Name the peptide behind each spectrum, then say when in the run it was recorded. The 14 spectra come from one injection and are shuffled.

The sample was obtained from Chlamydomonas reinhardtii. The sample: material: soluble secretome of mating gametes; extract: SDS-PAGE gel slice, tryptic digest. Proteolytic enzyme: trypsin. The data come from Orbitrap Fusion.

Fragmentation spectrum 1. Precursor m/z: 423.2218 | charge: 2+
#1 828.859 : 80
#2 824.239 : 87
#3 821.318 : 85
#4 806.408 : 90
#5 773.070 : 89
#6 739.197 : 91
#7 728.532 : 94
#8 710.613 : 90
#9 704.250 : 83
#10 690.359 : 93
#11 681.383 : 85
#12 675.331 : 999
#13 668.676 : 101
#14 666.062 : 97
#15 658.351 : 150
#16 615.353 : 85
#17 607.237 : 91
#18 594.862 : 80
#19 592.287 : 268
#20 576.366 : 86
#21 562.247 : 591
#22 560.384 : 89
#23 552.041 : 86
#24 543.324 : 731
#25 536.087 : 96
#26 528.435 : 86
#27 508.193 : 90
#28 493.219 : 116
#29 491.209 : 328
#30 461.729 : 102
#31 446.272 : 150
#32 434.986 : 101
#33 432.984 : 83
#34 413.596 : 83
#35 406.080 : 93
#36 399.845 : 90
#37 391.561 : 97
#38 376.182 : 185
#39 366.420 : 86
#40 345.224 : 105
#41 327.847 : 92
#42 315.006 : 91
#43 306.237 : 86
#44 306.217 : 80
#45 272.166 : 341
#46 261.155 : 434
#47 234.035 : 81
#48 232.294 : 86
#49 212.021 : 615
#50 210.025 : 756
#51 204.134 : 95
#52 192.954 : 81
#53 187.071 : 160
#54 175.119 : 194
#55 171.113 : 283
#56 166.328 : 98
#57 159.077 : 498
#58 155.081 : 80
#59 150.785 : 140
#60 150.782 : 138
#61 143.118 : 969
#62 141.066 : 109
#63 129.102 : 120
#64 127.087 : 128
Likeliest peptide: AVLADDGGK
Est. probability: 0.99
Marked peaks:
204.134,y2 +GK
261.155,y3 +G
376.182,y4 +D
491.209,y5 +D
562.247,y6 +A
675.331,y7 +L
171.113,b2 +AV
129.102,y1-H2O
143.118,a2
Likely also present: DADPTAVR, charge 2, m/z 422.71; its peaks: y1 175.119, b2 187.071, y3 345.224, y4 446.272, y5 543.324, y6 658.351
Eluted at 21.5 min

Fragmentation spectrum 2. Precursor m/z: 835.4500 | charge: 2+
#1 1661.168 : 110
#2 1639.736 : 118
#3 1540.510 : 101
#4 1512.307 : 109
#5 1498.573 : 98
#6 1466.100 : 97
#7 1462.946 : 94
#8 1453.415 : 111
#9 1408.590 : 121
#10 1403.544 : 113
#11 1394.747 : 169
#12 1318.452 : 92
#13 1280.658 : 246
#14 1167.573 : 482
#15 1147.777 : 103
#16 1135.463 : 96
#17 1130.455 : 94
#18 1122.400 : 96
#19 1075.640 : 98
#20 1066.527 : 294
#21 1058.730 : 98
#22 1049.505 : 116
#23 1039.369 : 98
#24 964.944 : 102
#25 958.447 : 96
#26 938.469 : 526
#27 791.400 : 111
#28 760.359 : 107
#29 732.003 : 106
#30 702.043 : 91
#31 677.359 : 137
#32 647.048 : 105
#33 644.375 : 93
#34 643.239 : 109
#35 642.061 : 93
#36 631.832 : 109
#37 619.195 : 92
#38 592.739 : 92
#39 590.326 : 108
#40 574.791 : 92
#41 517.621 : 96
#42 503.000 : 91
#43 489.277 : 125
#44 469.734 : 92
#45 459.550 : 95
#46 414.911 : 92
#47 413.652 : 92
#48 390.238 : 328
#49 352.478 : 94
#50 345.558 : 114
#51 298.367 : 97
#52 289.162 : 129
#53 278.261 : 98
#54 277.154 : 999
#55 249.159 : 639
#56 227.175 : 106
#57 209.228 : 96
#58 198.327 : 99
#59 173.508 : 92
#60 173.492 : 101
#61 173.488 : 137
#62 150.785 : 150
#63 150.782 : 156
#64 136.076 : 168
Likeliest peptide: IYILTQFNSTSLNR
Est. probability: 0.99
Marked peaks:
289.162,y2 +NR
489.277,y4 +SL
590.326,y5 +T
677.359,y6 +S
791.400,y7 +N
938.469,y8 +F
469.734,y8(2+)
1066.527,y9 +Q
1167.573,y10 +T
1280.658,y11 +L
277.154,b2 +IY
390.238,b3 +I
1049.505,y9-NH3
631.832,y11-H2O(2+)
249.159,a2
227.175,int IL
136.076,Y immonium
Eluted at 99.8 min

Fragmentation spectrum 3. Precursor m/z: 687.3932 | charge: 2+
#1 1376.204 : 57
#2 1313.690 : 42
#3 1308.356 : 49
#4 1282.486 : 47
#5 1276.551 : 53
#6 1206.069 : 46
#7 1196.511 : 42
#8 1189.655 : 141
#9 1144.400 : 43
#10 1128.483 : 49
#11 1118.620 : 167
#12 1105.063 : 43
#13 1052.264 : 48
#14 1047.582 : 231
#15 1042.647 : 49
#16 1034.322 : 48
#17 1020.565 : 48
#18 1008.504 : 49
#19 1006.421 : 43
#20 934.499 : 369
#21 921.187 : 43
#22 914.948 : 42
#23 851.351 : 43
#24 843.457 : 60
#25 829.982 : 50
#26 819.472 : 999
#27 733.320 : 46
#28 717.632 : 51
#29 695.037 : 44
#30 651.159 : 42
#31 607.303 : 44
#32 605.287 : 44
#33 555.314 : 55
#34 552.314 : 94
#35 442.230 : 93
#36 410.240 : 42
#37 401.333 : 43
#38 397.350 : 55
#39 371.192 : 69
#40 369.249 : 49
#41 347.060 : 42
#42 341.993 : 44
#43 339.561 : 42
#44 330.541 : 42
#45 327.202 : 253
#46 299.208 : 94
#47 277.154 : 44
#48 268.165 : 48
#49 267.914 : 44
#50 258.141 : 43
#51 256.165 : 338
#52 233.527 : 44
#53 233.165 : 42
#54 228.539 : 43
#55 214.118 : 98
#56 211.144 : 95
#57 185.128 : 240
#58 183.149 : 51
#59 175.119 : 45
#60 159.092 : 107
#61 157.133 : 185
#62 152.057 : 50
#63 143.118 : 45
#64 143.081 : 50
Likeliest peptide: IAAALDPAVYTLR
Est. probability: 0.99
Marked peaks:
175.119,y1 +R
552.314,y4 +YTL
819.472,y7 +PAV
410.240,y7(2+)
934.499,y8 +D
1047.582,y9 +L
1118.620,y10 +A
1189.655,y11 +A
185.128,b2 +IA
256.165,b3 +A
327.202,b4 +A
555.314,b6 +LD
157.133,a2
299.208,a4
143.081,int AA
214.118,int AAA
268.165,int PAV
371.192,int AALD
Eluted at 93.8 min

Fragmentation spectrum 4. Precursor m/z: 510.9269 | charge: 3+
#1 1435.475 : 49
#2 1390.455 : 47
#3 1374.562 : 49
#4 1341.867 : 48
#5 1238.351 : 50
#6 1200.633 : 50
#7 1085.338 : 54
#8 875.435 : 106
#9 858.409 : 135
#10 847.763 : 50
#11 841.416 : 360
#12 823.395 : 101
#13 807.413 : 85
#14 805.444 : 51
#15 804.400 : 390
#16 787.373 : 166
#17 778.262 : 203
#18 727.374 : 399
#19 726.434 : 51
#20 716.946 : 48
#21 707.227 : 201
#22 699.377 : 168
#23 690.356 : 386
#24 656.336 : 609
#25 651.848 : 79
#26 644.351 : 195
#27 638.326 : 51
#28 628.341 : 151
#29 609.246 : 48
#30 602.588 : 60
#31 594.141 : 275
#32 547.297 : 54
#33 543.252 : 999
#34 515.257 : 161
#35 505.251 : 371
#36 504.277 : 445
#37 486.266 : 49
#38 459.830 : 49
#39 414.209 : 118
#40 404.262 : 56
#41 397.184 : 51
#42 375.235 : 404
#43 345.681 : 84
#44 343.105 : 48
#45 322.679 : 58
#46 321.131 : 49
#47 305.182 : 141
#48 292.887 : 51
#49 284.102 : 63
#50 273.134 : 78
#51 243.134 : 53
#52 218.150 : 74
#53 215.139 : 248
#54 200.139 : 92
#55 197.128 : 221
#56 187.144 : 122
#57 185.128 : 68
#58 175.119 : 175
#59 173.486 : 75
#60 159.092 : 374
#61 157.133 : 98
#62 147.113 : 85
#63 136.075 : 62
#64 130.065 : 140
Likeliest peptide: RGAEELANWESLR
Est. probability: 0.99
Marked peaks:
175.119,y1 +R
375.235,y3 +SL
504.277,y4 +E
690.356,y5 +W
345.681,y5(2+)
804.400,y6 +N
875.435,y7 +A
414.209,b4
543.252,b5 +E
656.336,b6 +L
727.374,b7 +A
841.416,b8 +N
486.266,y4-H2O
787.373,y6-NH3
858.409,y7-NH3
397.184,b4-NH3
638.326,b6-H2O
515.257,a5
628.341,a6
699.377,a7
505.251,precursor-NH3(3+)
157.133,int LA-CO
185.128,int LA
215.139,int EL-CO
243.134,int EL
159.092,W immonium
Eluted at 77.2 min

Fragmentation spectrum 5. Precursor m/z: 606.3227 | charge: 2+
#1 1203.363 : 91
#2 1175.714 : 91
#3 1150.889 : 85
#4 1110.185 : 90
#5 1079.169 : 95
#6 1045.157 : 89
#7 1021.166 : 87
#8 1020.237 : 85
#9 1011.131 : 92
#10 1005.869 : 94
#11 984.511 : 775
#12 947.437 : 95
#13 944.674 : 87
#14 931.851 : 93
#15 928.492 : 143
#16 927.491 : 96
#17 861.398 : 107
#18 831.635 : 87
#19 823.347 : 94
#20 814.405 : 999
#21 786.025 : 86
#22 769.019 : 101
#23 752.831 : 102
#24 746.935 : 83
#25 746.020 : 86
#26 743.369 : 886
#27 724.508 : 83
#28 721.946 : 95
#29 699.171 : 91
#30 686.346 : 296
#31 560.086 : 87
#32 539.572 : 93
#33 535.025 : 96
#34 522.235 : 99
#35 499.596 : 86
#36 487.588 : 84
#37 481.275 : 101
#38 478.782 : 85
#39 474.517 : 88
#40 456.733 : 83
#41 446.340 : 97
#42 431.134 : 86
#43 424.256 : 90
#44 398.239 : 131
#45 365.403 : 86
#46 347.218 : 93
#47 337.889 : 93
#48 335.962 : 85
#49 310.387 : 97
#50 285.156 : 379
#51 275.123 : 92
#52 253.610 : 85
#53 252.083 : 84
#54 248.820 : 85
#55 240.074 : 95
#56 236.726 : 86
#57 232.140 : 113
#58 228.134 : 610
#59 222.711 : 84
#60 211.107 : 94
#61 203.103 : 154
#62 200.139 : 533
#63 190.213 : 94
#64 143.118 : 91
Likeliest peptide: NLGLAGPEVEGR
Est. probability: 0.99
Marked peaks:
232.140,y2 +GR
686.346,y6
743.369,y7 +G
814.405,y8 +A
927.491,y9 +L
984.511,y10 +G
228.134,b2 +NL
285.156,b3 +G
398.239,b4 +L
211.107,b2-NH3
200.139,a2
Eluted at 61.4 min

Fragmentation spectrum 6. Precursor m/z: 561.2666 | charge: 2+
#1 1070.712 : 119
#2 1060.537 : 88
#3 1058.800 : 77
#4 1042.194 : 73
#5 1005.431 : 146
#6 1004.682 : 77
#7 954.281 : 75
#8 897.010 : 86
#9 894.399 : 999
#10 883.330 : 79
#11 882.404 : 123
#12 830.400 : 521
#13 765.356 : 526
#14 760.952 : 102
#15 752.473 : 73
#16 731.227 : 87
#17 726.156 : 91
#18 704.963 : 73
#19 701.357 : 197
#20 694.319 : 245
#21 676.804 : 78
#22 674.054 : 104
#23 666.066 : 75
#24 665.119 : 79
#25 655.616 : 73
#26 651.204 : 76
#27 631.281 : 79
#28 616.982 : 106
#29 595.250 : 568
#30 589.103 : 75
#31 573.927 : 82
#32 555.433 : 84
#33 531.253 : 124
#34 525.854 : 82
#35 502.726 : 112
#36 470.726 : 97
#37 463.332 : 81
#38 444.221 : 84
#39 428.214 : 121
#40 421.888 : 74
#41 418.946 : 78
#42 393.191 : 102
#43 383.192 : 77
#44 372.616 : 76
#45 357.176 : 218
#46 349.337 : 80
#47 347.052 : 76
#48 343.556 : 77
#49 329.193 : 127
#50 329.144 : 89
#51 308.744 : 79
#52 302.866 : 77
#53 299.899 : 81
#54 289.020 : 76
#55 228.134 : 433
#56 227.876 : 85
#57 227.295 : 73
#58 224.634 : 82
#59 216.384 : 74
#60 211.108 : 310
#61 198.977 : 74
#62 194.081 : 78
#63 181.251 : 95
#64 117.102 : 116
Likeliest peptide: VQEAVSDM(ox)AR
Est. probability: 0.99
Marked peaks:
393.191,y3 +M(ox)AR
595.250,y5 +SD
694.319,y6 +V
765.356,y7 +A
894.399,y8 +E
228.134,b2 +VQ
357.176,b3 +E
428.214,b4 +A
329.193,y3-CH4SO
444.221,y4-CH4SO
531.253,y5-CH4SO
701.357,y7-CH4SO
830.400,y8-CH4SO
1005.431,y9-NH3
502.726,y9-H2O(2+)
211.108,b2-NH3
329.144,int QEA
Eluted at 21.0 min

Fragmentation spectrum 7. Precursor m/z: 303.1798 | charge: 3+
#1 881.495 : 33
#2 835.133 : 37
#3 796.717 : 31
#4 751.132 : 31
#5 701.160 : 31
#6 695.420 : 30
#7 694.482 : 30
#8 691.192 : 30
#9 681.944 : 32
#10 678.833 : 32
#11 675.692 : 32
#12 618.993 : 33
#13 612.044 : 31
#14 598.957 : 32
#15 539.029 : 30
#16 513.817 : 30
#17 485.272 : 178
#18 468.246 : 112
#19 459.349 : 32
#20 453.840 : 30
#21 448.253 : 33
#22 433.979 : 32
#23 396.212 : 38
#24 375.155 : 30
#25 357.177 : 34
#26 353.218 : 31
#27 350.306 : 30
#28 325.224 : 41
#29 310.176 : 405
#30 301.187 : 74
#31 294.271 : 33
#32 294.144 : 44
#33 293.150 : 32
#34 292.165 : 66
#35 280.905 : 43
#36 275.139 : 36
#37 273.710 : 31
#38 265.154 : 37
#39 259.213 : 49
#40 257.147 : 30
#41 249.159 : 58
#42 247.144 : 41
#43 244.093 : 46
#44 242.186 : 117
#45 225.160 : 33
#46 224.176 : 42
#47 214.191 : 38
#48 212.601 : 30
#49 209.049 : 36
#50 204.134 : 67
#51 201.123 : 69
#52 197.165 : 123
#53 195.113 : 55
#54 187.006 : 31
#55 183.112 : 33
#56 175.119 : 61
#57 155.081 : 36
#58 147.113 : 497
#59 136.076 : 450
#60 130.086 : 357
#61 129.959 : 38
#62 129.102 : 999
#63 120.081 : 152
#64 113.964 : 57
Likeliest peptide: KIQDLYK
Est. probability: 0.98
Marked peaks:
147.113,y1 +K
310.176,y2 +Y
242.186,b2 +KI
485.272,b4 +QD
129.102,y1-H2O
130.086,y1-NH3
292.165,y2-H2O
293.150,y2-NH3
224.176,b2-H2O
225.160,b2-NH3
353.218,b3-NH3
468.246,b4-NH3
214.191,a2
244.093,int QD
357.177,int IQD
136.076,Y immonium
Eluted at 37.4 min

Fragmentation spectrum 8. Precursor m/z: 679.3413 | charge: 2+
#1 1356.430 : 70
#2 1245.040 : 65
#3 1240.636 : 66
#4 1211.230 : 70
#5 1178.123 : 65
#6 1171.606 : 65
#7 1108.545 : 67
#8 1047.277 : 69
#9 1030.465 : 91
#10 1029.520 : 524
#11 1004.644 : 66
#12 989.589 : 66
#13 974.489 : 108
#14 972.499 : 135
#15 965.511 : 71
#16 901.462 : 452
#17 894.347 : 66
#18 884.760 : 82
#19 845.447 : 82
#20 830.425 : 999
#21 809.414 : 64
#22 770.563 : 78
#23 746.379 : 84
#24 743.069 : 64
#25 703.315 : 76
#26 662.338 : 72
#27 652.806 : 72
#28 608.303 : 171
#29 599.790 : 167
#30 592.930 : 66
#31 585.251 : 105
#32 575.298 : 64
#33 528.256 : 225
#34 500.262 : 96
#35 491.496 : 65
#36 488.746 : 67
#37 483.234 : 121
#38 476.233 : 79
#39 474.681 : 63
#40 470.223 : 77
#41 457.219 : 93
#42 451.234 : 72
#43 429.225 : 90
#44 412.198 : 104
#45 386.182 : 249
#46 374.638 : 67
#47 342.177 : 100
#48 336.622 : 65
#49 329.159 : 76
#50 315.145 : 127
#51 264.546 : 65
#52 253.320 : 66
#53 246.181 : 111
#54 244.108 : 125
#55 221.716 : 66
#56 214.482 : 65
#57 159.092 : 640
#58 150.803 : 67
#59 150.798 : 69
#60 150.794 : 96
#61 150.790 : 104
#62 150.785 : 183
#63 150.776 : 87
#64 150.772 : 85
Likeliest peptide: AAWGAAPASVDDVK
Est. probability: 0.99
Marked peaks:
246.181,y2 +VK
476.233,y4 +DD
575.298,y5 +V
662.338,y6 +S
830.425,y8 +PA
901.462,y9 +A
451.234,y9(2+)
972.499,y10 +A
1029.520,y11 +G
608.303,y12(2+) +W
329.159,b3 +AAW
386.182,b4 +G
457.219,b5 +A
528.256,b6 +A
599.790,y12-NH3(2+)
429.225,a5
500.262,a6
244.108,int WG
315.145,int AWG
470.223,int PASVD
585.251,int PASVDD
159.092,W immonium
Eluted at 64.7 min

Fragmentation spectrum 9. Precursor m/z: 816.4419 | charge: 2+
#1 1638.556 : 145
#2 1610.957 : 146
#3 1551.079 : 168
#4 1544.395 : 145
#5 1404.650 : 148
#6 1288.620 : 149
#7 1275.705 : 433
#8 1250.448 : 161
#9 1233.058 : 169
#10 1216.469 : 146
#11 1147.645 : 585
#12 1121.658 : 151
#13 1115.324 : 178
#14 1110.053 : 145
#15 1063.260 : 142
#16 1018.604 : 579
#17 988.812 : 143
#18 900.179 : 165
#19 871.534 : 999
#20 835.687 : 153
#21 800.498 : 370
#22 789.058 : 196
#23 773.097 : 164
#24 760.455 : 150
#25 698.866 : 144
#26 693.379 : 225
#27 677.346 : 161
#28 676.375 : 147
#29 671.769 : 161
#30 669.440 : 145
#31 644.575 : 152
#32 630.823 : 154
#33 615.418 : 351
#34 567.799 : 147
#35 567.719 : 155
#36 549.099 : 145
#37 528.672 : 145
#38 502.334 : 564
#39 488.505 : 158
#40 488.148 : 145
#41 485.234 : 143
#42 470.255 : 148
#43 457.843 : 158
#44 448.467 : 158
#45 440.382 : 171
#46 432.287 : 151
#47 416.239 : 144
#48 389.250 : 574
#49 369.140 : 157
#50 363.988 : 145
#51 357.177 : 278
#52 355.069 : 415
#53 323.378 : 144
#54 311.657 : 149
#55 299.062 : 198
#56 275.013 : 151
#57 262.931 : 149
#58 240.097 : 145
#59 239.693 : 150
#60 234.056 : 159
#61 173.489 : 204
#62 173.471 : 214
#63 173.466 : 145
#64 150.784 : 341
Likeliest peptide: LDQQEFANALILTR
Est. probability: 0.99
Marked peaks:
389.250,y3 +LTR
502.334,y4 +I
615.418,y5 +L
800.498,y7 +NA
871.534,y8 +A
1018.604,y9 +F
1147.645,y10 +E
1275.705,y11 +Q
357.177,b3 +LDQ
485.234,b4 +Q
693.379,y12-H2O(2+)
Eluted at 103.0 min

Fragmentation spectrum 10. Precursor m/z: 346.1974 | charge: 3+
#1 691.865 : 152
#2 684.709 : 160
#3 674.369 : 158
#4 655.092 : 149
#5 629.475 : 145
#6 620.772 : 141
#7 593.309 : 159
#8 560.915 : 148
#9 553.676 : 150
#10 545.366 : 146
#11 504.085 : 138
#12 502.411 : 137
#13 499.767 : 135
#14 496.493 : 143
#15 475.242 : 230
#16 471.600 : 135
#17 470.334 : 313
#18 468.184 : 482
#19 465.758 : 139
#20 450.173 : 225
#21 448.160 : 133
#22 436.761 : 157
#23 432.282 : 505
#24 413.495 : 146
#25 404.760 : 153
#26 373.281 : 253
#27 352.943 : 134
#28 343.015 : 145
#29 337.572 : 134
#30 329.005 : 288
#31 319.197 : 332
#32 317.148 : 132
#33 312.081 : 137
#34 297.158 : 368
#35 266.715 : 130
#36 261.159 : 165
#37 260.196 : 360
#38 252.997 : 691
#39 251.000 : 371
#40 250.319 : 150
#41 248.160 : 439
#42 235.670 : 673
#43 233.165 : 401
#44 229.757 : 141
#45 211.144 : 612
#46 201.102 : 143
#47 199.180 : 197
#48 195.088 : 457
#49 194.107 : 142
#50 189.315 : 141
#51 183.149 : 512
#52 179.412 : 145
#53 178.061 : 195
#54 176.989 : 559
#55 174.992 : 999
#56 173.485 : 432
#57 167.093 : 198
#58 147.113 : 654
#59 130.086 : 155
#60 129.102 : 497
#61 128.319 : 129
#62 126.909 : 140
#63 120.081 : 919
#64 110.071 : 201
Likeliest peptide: GHDTGVPLLK
Est. probability: 0.99
Marked peaks:
147.113,y1 +K
260.196,y2 +L
373.281,y3 +L
470.334,y4 +P
235.670,y4(2+)
195.088,b2 +GH
468.184,b5 +DTG
129.102,y1-H2O
130.086,y1-NH3
450.173,b5-H2O
167.093,a2
110.071,H immonium
Eluted at 52.7 min

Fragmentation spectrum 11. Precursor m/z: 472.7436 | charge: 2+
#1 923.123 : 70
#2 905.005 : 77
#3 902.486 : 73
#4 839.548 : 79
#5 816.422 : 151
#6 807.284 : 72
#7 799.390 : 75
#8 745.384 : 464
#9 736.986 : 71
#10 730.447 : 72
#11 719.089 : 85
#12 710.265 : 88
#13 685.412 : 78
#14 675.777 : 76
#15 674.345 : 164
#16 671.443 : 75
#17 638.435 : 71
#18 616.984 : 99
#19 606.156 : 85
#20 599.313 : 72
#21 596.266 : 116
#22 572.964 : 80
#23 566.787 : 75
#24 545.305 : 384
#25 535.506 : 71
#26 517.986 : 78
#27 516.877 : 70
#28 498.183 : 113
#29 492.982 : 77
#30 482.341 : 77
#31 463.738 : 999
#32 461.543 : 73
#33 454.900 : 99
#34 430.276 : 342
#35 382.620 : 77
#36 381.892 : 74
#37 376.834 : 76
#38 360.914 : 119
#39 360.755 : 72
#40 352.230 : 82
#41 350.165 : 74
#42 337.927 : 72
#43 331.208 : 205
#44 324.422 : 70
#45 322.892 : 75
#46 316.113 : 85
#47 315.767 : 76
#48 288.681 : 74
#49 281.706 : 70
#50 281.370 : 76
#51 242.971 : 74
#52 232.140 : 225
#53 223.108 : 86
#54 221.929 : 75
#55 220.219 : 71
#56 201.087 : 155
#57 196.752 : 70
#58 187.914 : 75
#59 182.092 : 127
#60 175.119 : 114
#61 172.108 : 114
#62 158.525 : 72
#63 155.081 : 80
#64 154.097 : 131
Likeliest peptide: QAAEDVVGR
Est. probability: 0.99
Marked peaks:
175.119,y1 +R
232.140,y2 +G
331.208,y3 +V
430.276,y4 +V
545.305,y5 +D
674.345,y6 +E
745.384,y7 +A
816.422,y8 +A
799.390,y8-NH3
182.092,b2-H2O
498.183,b5-NH3
596.266,b6-H2O
172.108,a2
463.738,precursor-H2O(2+)
201.087,int AE
316.113,int AED
Eluted at 28.1 min

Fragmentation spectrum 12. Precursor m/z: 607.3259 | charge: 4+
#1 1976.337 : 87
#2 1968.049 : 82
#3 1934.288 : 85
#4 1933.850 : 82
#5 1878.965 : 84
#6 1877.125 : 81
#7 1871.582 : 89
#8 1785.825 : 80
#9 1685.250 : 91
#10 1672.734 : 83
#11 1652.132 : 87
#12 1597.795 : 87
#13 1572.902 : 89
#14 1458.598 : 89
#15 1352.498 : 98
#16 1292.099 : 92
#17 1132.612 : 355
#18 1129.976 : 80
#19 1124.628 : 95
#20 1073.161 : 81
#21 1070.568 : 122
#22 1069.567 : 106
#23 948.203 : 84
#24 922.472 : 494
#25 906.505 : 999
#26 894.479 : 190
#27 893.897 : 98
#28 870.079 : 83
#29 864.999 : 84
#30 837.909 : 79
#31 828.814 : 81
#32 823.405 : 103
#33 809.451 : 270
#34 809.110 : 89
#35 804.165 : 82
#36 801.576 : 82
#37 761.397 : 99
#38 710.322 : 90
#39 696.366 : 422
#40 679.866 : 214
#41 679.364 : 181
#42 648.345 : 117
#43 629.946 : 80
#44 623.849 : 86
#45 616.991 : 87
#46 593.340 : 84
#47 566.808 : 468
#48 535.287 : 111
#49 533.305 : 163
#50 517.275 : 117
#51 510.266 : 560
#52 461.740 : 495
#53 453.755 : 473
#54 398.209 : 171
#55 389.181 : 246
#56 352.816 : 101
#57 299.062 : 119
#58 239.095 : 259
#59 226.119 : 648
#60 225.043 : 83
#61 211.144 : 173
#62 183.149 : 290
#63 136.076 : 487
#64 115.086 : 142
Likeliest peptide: HDRDSVLVPIPQYPLYSASIR
Est. probability: 0.99
Marked peaks:
533.305,y5
696.366,y6 +Y
809.451,y7 +L
906.505,y8 +P
453.755,y8(2+)
1069.567,y9 +Y
535.287,y9(2+)
710.322,b6
823.405,b7 +L
922.472,b8 +V
461.740,b8(2+)
510.266,b9(2+) +P
1132.612,b10 +I
566.808,b10(2+)
679.364,b12(2+) +PQ
894.479,a8
183.149,int PI-CO
211.144,int PI
226.119,int PQ
389.181,int PQY
136.076,Y immonium
679.866,b12(2+)+i
1070.568,y9+i
Eluted at 102.7 min

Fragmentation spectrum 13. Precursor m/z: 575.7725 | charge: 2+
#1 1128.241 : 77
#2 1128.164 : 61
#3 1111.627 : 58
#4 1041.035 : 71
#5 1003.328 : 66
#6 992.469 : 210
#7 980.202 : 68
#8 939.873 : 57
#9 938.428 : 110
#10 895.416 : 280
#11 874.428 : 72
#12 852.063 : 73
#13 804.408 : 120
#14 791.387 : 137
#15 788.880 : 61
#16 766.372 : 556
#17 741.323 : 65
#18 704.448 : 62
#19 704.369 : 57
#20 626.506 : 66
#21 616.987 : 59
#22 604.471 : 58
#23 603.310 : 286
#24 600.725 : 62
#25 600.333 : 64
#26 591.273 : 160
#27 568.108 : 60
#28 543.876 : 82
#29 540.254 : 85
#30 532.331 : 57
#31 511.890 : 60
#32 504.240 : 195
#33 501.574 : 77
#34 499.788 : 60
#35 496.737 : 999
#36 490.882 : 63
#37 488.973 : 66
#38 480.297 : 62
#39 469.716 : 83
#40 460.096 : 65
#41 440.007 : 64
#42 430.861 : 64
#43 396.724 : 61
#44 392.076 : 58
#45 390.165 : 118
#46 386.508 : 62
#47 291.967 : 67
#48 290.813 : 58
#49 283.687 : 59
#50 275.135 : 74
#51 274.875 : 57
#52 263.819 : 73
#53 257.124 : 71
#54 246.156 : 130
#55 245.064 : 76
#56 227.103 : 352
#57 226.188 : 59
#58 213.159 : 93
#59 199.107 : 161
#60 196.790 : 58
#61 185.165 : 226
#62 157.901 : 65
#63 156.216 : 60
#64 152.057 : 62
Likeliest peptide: ASPEYVEEAR
Est. probability: 0.99
Marked peaks:
246.156,y2 +AR
504.240,y4 +EE
603.310,y5 +V
766.372,y6 +Y
895.416,y7 +E
992.469,y8 +P
496.737,y8(2+)
540.254,y9(2+) +S
390.165,int PEY
Eluted at 37.1 min

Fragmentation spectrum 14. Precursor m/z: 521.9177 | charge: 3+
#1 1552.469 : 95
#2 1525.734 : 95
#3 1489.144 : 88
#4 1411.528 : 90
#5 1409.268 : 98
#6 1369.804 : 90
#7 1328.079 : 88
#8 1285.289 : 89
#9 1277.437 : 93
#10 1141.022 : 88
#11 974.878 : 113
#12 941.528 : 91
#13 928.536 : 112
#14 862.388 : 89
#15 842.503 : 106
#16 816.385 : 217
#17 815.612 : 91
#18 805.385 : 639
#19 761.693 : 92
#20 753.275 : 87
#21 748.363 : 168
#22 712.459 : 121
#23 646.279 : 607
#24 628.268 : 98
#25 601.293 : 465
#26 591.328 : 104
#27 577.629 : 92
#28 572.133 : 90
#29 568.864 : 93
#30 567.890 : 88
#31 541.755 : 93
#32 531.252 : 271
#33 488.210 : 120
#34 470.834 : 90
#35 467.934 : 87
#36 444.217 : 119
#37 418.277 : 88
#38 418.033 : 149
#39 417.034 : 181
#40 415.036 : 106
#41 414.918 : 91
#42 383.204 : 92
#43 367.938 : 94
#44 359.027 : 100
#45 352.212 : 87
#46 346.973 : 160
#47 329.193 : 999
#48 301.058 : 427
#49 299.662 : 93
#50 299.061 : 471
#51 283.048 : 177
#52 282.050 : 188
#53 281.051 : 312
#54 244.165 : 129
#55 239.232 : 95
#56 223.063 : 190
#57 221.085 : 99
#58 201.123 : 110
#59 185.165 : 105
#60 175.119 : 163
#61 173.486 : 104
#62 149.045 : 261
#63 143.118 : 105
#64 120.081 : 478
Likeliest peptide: REDSLFGLDSDPGR
Est. probability: 0.99
Marked peaks:
175.119,y1 +R
329.193,y3 +PG
444.217,y4 +D
531.252,y5 +S
646.279,y6 +D
816.385,y8 +GL
488.210,b4
601.293,b5 +L
748.363,b6 +F
805.385,b7 +G
628.268,y6-H2O
120.081,F immonium
Eluted at 75.9 min